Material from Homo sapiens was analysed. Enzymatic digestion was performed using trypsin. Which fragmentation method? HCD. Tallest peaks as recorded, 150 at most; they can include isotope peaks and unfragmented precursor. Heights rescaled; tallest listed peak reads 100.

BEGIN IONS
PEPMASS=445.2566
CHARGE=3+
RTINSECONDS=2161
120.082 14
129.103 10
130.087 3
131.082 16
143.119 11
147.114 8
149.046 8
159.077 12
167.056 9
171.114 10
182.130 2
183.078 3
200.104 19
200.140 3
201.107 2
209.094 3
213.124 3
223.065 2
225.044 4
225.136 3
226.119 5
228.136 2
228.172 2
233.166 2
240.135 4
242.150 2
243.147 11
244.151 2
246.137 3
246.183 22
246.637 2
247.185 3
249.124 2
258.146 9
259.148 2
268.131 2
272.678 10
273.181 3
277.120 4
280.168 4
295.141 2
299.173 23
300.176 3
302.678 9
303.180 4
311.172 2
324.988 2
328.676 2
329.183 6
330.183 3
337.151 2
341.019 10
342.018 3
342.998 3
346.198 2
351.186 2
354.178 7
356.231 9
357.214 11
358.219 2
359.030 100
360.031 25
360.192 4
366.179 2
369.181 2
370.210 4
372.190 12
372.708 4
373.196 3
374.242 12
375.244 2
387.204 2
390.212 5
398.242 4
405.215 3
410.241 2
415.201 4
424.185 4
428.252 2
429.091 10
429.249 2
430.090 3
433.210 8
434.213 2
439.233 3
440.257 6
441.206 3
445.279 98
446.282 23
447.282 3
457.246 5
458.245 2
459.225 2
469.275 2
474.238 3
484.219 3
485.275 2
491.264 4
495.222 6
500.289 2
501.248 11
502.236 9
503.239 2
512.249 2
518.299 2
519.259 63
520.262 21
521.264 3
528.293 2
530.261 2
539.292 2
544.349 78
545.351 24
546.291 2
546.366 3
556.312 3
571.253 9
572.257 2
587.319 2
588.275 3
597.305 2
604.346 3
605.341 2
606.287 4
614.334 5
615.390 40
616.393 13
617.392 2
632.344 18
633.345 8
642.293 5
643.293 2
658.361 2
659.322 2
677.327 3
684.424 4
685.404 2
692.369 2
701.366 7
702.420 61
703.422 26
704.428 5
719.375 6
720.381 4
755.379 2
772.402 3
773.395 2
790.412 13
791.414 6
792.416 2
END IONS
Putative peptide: NKEFISAVAQVK (0.99)
Modifications: none
Error: +5.9 ppm
Share of listed intensity explained: 60%
Organism: Homo sapiens
Precursor neutral mass: 1332.748 Da
What each peak is:
m/z 120.08: imm F
m/z 129.10: y1-H2O
m/z 130.09: y1-NH3
m/z 131.08: SA-CO internal
m/z 143.12: AV-CO internal
m/z 147.11: y1
m/z 159.08: SA internal
m/z 171.11: AV internal
m/z 200.10: AQ internal
m/z 200.14: QV-CO internal
m/z 201.11: AQ internal M+1
m/z 225.14: b2-H2O
m/z 226.12: b2-NH3
m/z 228.14: QV internal
m/z 228.17: y2-H2O
m/z 240.14: KE-H2O internal
m/z 242.15: AVA internal
m/z 243.15: b2
m/z 244.15: b2 M+1
m/z 246.18: y2
m/z 247.19: y2 M+1
m/z 249.12: EF-CO internal
m/z 258.15: KE internal
m/z 259.15: KE internal M+1
m/z 272.68: y5^2
m/z 273.18: y5^2 M+1
m/z 277.12: EF internal
m/z 299.17: VAQ internal
m/z 300.18: VAQ internal M+1
m/z 329.18: SAVA internal
m/z 330.18: SAVA internal M+1
m/z 351.19: b6-H2O^2
m/z 354.18: b3-H2O
m/z 356.23: y3-H2O
m/z 357.21: y3-NH3
m/z 358.22: y3-NH3 M+1
m/z 360.19: b6^2
m/z 370.21: AVAQ internal
m/z 372.19: b3
m/z 373.20: b3 M+1
m/z 374.24: y3
m/z 375.24: y3 M+1
m/z 387.20: KEF-H2O internal
m/z 398.24: VAQV internal
m/z 405.22: KEF internal
m/z 428.25: y4-NH3
m/z 491.26: a4
m/z 501.25: b4-H2O
m/z 502.24: b4-NH3
m/z 503.24: b4-NH3 M+1
m/z 518.30: KEFI internal
m/z 519.26: b4
m/z 520.26: b4 M+1
m/z 521.26: b4 M+2
m/z 544.35: y5
m/z 545.35: y5 M+1
m/z 604.35: a5
m/z 614.33: b5-H2O
m/z 615.39: y6
m/z 616.39: y6 M+1
m/z 617.39: y6 M+2
m/z 632.34: b5
m/z 633.35: b5 M+1
m/z 701.37: b6-H2O
m/z 702.42: y7
m/z 703.42: y7 M+1
m/z 704.43: y7 M+2
m/z 719.38: b6
m/z 720.38: b6 M+1
m/z 772.40: b7-H2O
m/z 790.41: b7
m/z 791.41: b7 M+1
m/z 792.42: b7 M+2